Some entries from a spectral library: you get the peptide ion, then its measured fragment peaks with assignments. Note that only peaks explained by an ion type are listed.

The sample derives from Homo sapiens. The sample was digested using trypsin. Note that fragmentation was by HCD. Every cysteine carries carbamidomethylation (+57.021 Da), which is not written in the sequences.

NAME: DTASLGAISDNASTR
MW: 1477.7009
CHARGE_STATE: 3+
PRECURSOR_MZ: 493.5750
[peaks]
129.066 = 5.64 "internal-GA"
131.082 = 5.76 "internal-AS-CO"
145.097 = 5.97 "internal-TA-CO"
159.077 = 13.81 "internal-AS"
171.113 = 14.33 "internal-LG"
173.093 = 6.01 "internal-TA"
173.129 = 43.04 "internal-SL-CO"
175.119 = 17.76 "y1"
189.087 = 100.00 "a2"
199.072 = 72.51 "b2-H2O"
201.124 = 26.25 "internal-SL"
217.083 = 62.11 "b2"
258.146 = 26.25 "internal-SLG"
270.109 = 42.82 "b3-H2O"
276.167 = 5.52 "y2"
329.182 = 17.90 "internal-ASLG"
357.142 = 12.56 "b4-H2O"
363.200 = 37.11 "y3"
434.236 = 17.13 "y4"
548.281 = 33.84 "y5"
598.283 = 11.92 "b7-H2O"
732.331 = 6.66 "y7-H2O"
750.341 = 40.14 "y7"
845.407 = 16.30 "y8-H2O"
863.425 = 75.34 "y8"
991.484 = 46.17 "y10"
ID confidence: 0.99

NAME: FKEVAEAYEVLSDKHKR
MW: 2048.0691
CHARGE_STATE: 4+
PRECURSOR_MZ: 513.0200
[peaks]
102.056 = 8.46 "E immonium"
110.072 = 20.61 "H immonium"
120.081 = 36.77 "F immonium"
136.076 = 100.00 "Y immonium"
175.119 = 21.69 "y1"
276.170 = 3.04 "b2"
385.717 = 4.48 "y6^2"
442.259 = 6.79 "y7^2"
491.796 = 5.27 "y8^2"
547.314 = 5.24 "y9-H2O^2"
673.365 = 3.40 "y11^2"
683.394 = 3.43 "y5"
770.431 = 7.09 "y6"
883.509 = 5.17 "y7"
ID confidence: 0.90

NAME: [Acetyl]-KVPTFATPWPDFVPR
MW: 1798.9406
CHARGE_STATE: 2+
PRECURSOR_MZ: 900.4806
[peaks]
120.082 = 2.70 "F immonium"
143.118 = 9.05 "a1"
171.113 = 52.20 "b1"
181.097 = 5.15 "internal-PT-H2O"
199.108 = 14.37 "internal-PT"
242.187 = 11.36 "a2"
252.171 = 11.33 "b2-H2O"
253.157 = 2.62 "b2-NH3"
270.182 = 10.03 "b2"
272.172 = 7.21 "y2"
284.140 = 2.02 "internal-PW"
302.152 = 2.76 "internal-TFA-H2O"
320.163 = 4.13 "internal-TFA"
328.167 = 11.13 "internal-PTF-H2O"
346.176 = 15.04 "internal-PTF"
371.241 = 3.12 "y3"
417.213 = 17.13 "internal-PTFA"
421.211 = 2.77 "internal-TFAT"
507.260 = 2.48 "y8^2"
557.789 = 2.95 "y9^2"
615.321 = 2.31 "y5-H2O"
657.836 = 2.01 "y11-H2O^2"
730.386 = 18.47 "y6"
756.885 = 8.89 "y13-H2O^2"
765.890 = 24.28 "y13^2"
787.432 = 2.86 "b7"
815.430 = 2.61 "y14^2"
891.464 = 2.09 "prec-H2O^2"
891.967 = 4.09 "prec-NH3^2"
916.465 = 4.75 "y7"
996.483 = 1.91 "y8-NH3"
1013.520 = 100.00 "y8"
1114.567 = 29.52 "y9"
1185.605 = 24.02 "y10"
1282.645 = 4.39 "b11"
1332.672 = 16.47 "y11"
1433.725 = 11.88 "y12"
1512.766 = 4.55 "y13-H2O"
1530.776 = 92.72 "y13"
1612.803 = 1.65 "y14-NH3"
1629.837 = 4.14 "y14"
ID confidence: 0.99